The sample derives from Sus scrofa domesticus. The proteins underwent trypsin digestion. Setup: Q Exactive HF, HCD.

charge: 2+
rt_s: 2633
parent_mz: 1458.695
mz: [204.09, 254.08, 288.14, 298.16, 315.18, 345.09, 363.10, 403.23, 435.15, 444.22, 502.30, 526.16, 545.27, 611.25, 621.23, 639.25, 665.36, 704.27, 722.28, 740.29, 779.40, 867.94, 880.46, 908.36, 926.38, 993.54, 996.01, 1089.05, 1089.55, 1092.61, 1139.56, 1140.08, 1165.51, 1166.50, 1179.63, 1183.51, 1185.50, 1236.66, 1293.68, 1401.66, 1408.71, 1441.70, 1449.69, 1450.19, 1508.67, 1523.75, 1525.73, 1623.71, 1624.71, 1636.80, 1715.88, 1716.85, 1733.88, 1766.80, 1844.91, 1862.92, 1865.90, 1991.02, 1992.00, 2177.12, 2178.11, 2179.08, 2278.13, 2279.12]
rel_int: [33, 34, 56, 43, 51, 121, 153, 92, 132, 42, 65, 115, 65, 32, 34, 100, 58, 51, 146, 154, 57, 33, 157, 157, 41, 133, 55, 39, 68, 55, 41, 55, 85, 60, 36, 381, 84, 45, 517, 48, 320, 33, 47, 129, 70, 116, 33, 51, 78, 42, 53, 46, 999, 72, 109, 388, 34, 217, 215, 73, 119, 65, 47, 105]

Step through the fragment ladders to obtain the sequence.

The neutral mass calculated from the precursor m/z 1458.695 and charge 2+ is 2915.375 Da.

Reading the y ions from the C-terminus, with water plus a proton (19.018) as the start:
y 403.23: +384.21 = a stretch of undetermined residues
y 502.30: +99.07 = V
y 665.36: +163.06 = Y
y 779.40: +114.04 = N
y 880.46: +101.06 = T
y 993.54: +113.08 = L/I
y 1092.61: +99.07 = V
y 1179.63: +87.02 = S
y 1236.66: +57.03 = G
y 1293.68: +57.02 = G
y 1408.71: +115.03 = D
y 1523.75: +115.04 = D
y 1733.88: +210.13 = a mass that would fit L/I + P
y 1862.92: +129.04 = E
y 1991.02: +128.10 = K
y 2177.12: +186.10 = W
The gap from the last y ion to the whole peptide (MH+) is 739.26, which corresponds to a stretch of undetermined residues

Take a proton (1.007) as the start and read the b series from the N-terminus:
b 363.10: +362.09 = a stretch of undetermined residues
b 526.16: +163.06 = Y
b 639.25: +113.09 = L/I
b 740.29: +101.04 = T
b 926.38: +186.09 = W
b 1183.51: +257.13 = a mass that would fit A + W, or E + K, or R + T
b 1508.67: +325.16 = a stretch of undetermined residues
b 1623.71: +115.04 = D

Partial sequence: <gap 362.09>YLTWKE<gap 210.13>DDGGSVLTNYV<gap 384.21>. I and L are not distinguished.

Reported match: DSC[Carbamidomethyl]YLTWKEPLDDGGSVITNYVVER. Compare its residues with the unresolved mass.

Gap 362.09 -> DSC[Carbamidomethyl] (362.090)
Gap 210.13 -> PL (210.137)
Gap 384.21 -> VER (384.212)
The whole peptide comes to 2915.365 Da, against 2915.375 measured.

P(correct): 99%
Peak labels: y(3) (403.23); y(4) (502.30); y(5) (665.36); y(6) (779.40); y(7) (880.46); y(8) (993.54); y(9) (1092.61); y(10) (1179.63); y(11) (1236.66); y(12) (1293.68); y(13) (1408.71); y(14) (1523.75); y(15) (1636.80); y(16) (1733.88); y(17) (1862.92); y(18) (1991.02); y(18)^2 (996.01); y(19) (2177.12); y(19)^2 (1089.05); y(20) (2278.13); y(20)^2 (1139.56); b(3) (363.10); b(4) (526.16); b(5) (639.25); b(6) (740.29); b(7) (926.38); b(9) (1183.51); b(12) (1508.67); b(13) (1623.71); y(16)-H2O (1715.88); y(16)-NH3 (1716.85); y(17)-H2O (1844.91); b(3)-H2O (345.09); b(5)-H2O (621.23); b(6)-H2O (722.28); b(7)-H2O (908.36); b(9)-H2O (1165.51); b(9)-NH3 (1166.50); a(5) (611.25); precursor-H2O^2 (1449.69); precursor-NH3^2 (1450.19); internal TW (288.14); internal WK (315.18); internal WKE (444.22); internal TWKE (545.27); y(19)^2 13C (1089.55); b(13) 13C (1624.71); y(19) 13C (2178.11); y(20) 13C (2279.12)